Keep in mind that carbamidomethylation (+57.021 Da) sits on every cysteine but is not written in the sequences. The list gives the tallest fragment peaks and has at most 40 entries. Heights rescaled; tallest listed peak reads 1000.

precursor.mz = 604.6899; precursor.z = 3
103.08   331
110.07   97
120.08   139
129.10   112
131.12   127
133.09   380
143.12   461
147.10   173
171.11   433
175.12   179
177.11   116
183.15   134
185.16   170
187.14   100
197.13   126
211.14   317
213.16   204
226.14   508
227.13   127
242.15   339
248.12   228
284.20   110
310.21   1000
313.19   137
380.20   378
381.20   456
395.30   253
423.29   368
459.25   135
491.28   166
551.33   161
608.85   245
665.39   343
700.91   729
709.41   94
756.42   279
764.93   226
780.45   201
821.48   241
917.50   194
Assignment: AVLQALSVLHAQGVIHR (99%)
Mods: none; Elemental formula: C81H138N26O21; Theoretical neutral mass: 1811.0530 Da; Error: -2.8 ppm; Cleavages seen: 9 of 16; Source protein: Serine/threonine-protein kinase PAK 4 (PAK4, O96013); Species: Homo sapiens; Precursor neutral mass: 1811.048 Da; Order not fixed by the main ion series: A1-V2, S7-L9, Q12-H16
Peak labels:
  700.91 y13^2
  143.12 a2
  171.11 b2
  665.39 y12^2
  756.42 y14-NH3^2
  608.85 y11^2
  821.48 y15^2
  764.93 y14^2
  780.45 y7
  917.50 y8
  175.12 y1
  313.19 int LQA
  459.25 y8^2
  284.20 b3
  110.07 Imm-H
  709.41 y6

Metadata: Sample organism: Homo sapiens. Sample details: extract: multidrug inhibitor bead kinase enrichment; method: 2 m monolithic silica-C18 column, Q Exactive. Note that fragmentation was by HCD.